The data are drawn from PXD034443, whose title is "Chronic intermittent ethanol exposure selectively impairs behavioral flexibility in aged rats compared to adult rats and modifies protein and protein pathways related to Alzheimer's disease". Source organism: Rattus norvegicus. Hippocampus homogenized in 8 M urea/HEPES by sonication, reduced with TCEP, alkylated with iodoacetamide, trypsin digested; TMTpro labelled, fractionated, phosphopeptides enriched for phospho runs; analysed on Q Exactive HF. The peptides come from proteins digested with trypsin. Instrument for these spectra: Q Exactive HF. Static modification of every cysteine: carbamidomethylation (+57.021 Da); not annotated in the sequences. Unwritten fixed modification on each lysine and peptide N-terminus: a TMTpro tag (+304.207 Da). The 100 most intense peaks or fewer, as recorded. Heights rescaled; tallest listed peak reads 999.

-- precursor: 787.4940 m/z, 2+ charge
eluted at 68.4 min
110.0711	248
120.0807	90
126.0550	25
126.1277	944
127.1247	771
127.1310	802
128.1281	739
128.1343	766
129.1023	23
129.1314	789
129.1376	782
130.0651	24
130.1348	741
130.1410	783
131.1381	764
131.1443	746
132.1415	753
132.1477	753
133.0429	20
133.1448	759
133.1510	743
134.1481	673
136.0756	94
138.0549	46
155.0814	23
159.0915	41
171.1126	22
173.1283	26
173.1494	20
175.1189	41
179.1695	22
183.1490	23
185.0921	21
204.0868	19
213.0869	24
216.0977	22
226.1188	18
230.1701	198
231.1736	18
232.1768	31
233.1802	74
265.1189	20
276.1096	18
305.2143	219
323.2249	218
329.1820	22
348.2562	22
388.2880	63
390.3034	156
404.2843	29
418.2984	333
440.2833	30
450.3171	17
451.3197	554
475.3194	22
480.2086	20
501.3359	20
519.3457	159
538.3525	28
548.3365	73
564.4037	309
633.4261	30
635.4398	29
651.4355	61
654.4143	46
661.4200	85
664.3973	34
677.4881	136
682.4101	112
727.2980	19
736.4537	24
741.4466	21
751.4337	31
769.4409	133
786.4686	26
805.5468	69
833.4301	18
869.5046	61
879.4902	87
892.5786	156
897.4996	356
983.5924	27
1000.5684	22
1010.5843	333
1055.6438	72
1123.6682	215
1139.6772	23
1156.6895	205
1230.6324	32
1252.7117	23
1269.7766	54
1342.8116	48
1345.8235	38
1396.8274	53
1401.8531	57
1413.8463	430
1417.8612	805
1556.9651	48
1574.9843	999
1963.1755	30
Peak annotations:
mz,ion
126.1277,tag reporter
127.1247,tag reporter
127.1310,tag reporter
128.1281,tag reporter
128.1343,tag reporter
129.1314,tag reporter
129.1376,tag reporter
130.1348,tag reporter
130.1410,tag reporter
131.1381,tag reporter
131.1443,tag reporter
132.1415,tag reporter
132.1477,tag reporter
133.1448,tag reporter
133.1510,tag reporter
134.1481,tag reporter
136.0756,imm. Y
216.0977,SQ internal
265.1189,TY internal
305.2143,whole tag
329.1820,SQI internal
390.3034,a1
418.2984,b1
451.3197,y1
480.2086,TYSQ internal
501.3359,b2-H2O
519.3457,b2
564.4037,y2
654.4143,a3
664.3973,b3-H2O
677.4881,y3
682.4101,b3
741.4466,a4
751.4337,b4-H2O
769.4409,b4
805.5468,y4
869.5046,a5
879.4902,b5-H2O
892.5786,y5
897.4996,b5
1010.5843,b6
1055.6438,y6
1123.6682,b7
1156.6895,y7
Rank 1: ITYSQIIK
Confidence in the match: 99%
Other possibilities: none in contention
Mods: only the fixed ones; Calculated mass: 1572.9736 Da; Precursor mass error: -0.1 ppm; Bond coverage: 7 of 7; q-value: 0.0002; Taxon: Rattus norvegicus; Neutral mass: 1572.973 Da; Residues the ladder does not order: none